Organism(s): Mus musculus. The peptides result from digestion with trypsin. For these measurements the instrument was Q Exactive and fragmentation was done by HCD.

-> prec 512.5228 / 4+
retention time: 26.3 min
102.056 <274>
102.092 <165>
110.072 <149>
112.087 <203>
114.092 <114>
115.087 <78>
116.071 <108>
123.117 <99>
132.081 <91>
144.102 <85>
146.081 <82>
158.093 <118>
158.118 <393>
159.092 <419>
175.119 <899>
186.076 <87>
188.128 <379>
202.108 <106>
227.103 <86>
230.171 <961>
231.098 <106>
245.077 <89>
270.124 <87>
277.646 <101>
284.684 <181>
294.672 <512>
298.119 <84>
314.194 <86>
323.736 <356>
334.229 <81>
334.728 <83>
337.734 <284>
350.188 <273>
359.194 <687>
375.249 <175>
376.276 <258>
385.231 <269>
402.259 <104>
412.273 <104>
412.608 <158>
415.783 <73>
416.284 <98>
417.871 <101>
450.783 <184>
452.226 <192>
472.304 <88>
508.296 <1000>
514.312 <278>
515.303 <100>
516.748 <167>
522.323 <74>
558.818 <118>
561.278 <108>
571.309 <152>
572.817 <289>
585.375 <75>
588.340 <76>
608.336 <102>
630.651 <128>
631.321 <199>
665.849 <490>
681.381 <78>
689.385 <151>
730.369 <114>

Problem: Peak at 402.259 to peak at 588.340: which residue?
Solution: The step is 186.081; tryptophan (W) has residue mass 186.079 and matches it.

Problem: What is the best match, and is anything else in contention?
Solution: [TMT6plex]-SK[TMT6plex]PEDEADEWARR, almost certain

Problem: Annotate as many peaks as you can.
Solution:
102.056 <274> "immonium E"
102.092 <165> "unassigned"
110.072 <149> "unassigned"
112.087 <203> "immonium R-NH3"
114.092 <114> "unassigned"
115.087 <78> "unassigned"
116.071 <108> "unassigned"
123.117 <99> "unassigned"
132.081 <91> "unassigned"
144.102 <85> "unassigned"
146.081 <82> "unassigned"
158.093 <118> "y1-NH3+"
158.118 <393> "unassigned"
159.092 <419> "immonium W"
175.119 <899> "y1+"
186.076 <87> "unassigned"
188.128 <379> "unassigned"
202.108 <106> "unassigned"
227.103 <86> "internal PE"
230.171 <961> "intact tag"
231.098 <106> "unassigned"
245.077 <89> "internal ED"
270.124 <87> "unassigned"
277.646 <101> "unassigned"
284.684 <181> "unassigned"
294.672 <512> "y4++"
298.119 <84> "unassigned"
314.194 <86> "y2-NH3+"
323.736 <356> "unassigned"
334.229 <81> "unassigned"
334.728 <83> "unassigned"
337.734 <284> "b2++"
350.188 <273> "y5-H2O++"
359.194 <687> "y5++"
375.249 <175> "unassigned"
376.276 <258> "unassigned"
385.231 <269> "y3-NH3+"
402.259 <104> "y3+"
412.273 <104> "unassigned"
412.608 <158> "unassigned"
415.783 <73> "unassigned"
416.284 <98> "unassigned"
417.871 <101> "unassigned"
450.783 <184> "b4++"
452.226 <192> "y7++"
472.304 <88> "unassigned"
508.296 <1000> "b5++"
514.312 <278> "unassigned"
515.303 <100> "unassigned"
516.748 <167> "y8++"
522.323 <74> "unassigned"
558.818 <118> "unassigned"
561.278 <108> "unassigned"
571.309 <152> "y4-NH3+"
572.817 <289> "b6++"
585.375 <75> "unassigned"
588.340 <76> "y4+"
608.336 <102> "b7++"
630.651 <128> "unassigned"
631.321 <199> "unassigned"
665.849 <490> "b8++"
681.381 <78> "unassigned"
689.385 <151> "unassigned"
730.369 <114> "b9++"

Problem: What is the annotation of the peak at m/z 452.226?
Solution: The peak at m/z 452.226 is y7++: the last 7 residues (ADEWARR), charge 2+.

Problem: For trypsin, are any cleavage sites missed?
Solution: Yes, 1; the enzyme did not cut after R12.

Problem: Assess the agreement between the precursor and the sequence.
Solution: Calculation gives m/z 512.5207, hence an error of +4.1 ppm.

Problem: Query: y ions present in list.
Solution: y1, y3, y4, y5, y7 and y8.